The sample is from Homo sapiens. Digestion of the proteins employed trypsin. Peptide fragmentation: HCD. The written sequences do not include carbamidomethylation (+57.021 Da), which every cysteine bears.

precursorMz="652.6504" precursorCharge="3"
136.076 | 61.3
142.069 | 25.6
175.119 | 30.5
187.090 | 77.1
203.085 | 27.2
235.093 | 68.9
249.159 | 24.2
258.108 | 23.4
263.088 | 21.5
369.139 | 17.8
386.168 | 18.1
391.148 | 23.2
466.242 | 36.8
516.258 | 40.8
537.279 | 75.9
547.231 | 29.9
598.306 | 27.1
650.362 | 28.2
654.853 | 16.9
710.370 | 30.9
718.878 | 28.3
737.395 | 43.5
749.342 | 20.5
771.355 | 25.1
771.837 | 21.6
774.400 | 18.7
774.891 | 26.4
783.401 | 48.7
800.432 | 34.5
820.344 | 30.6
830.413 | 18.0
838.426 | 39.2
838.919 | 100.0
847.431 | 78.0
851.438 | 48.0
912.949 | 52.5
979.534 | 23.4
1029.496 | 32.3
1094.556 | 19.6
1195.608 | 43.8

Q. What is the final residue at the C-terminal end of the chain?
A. Arginine, written R.

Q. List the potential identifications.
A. {"MMQEQITDKNSLAYQR": 0.99}

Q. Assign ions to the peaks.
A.
- 136.076: imm(Y)
- 175.119: y1
- 235.093: a2
- 258.108: internal-QE
- 263.088: b2
- 386.168: internal-QEQ
- 391.148: b3
- 466.242: y3
- 537.279: y4
- 598.306: y10++
- 650.362: y5
- 654.853: y11++
- 710.370: y12-NH3++
- 718.878: y12++
- 737.395: y6
- 774.400: y13-H2O++
- 774.891: y13-NH3++
- 783.401: y13++
- 838.426: y14-H2O++
- 838.919: y14-NH3++
- 847.431: y14++
- 851.438: y7
- 912.949: y15++
- 979.534: y8
- 1094.556: y9
- 1195.608: y10